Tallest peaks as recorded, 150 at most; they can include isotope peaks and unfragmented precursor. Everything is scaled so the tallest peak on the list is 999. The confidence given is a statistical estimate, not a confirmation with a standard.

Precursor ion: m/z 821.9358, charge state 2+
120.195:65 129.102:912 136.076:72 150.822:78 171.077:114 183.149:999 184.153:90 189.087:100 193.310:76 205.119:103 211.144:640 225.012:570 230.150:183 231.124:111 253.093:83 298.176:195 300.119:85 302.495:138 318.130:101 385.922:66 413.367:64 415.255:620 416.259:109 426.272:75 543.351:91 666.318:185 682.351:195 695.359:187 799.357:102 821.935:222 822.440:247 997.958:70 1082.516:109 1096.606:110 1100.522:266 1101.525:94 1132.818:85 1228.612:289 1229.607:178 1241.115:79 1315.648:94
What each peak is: 171.08 = b2-H2O, 189.09 = b2, 205.12 = y2, 298.18 = int PIS, 300.12 = b3-H2O, 318.13 = b3, 415.26 = y4, 416.26 = y4 iso1, 426.27 = int SLKP, 543.35 = y5, 666.32 = b6-H2O, 799.36 = b7, 821.94 = p²⁺, 822.44 = p²⁺ iso1, 1082.52 = b10-H2O, 1096.61 = y10, 1100.52 = b10, 1101.53 = b10 iso1, 1228.61 = b11, 1229.61 = b11 iso1
Call: TSETKHDTSLKPISV (0.99)
Molecular formula: C70H119N19O26
Monoisotopic mass: 1641.8574 Da
Mass error: -0.2 ppm
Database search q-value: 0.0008
Source protein: Carbonic anhydrase 1 (CA1, P00915)
Protein's organism: Homo sapiens
Termini: one end was not made by the enzyme
Stretches of unproven order: T1-S2, T4-K5, H6-D7, T8-L10, P12-I13, S14-V15

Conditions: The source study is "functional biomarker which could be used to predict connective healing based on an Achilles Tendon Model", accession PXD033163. Source organism: Homo sapiens. Recorded for this sample: material: Achilles tendon biopsy; clinical group: acute Achilles tendon rupture; method: C18 nanoLC, Q Exactive HF, data-dependent HCD. Protease: trypsin. Precursor fragmentation: HCD.